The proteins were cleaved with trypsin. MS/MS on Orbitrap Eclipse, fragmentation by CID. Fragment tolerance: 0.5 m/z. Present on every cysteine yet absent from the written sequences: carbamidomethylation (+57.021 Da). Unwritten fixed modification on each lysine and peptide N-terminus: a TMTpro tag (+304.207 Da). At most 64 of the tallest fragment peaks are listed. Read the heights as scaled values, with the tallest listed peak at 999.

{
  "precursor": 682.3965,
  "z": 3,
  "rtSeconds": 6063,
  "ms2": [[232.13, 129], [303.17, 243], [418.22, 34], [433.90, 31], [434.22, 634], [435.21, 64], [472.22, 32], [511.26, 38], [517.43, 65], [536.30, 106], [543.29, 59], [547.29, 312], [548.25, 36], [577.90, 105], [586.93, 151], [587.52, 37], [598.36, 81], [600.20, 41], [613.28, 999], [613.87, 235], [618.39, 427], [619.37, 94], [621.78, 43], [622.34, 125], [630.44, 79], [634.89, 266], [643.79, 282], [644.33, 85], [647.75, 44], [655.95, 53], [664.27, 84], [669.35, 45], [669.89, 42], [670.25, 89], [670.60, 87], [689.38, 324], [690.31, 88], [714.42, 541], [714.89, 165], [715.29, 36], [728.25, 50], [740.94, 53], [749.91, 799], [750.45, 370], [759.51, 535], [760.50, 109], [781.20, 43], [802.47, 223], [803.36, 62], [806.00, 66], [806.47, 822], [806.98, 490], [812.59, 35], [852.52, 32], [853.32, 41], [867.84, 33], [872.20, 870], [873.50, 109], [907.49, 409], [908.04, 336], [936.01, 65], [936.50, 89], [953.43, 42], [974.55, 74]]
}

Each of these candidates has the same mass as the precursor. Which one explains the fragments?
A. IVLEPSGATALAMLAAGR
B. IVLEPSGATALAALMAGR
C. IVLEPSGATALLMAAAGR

Option B, IVLEPSGATALAALMAGR.

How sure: near certain
Labelled peaks: 232.13 (y2) | 303.17 (y3) | 434.22 (y4) | 547.29 (y5) | 618.39 (y6) | 689.38 (y7) | 802.47 (y8) | 873.50 (y9) | 974.55 (y10) | 643.79 (y14++) | 418.22 (b1) | 517.43 (b2) | 630.44 (b3) | 759.51 (b4) | 536.30 (b8++) | 622.34 (b10++) | 714.42 (b12++) | 749.91 (b13++) | 806.47 (b14++) | 872.20 (b15++) | 907.49 (b16++) | 936.50 (b17++) | 634.89 (y14-H2O++) | 577.90 (b9-H2O++) | 613.28 (b10-H2O++) | 669.89 (b11-H2O++) | 740.94 (b13-H2O++) | 435.21 (y4 M+1) | 548.25 (y5 M+1) | 619.37 (y6 M+1) | 690.31 (y7 M+1) | 760.50 (b4 M+1) | 803.36 (y8 M+1)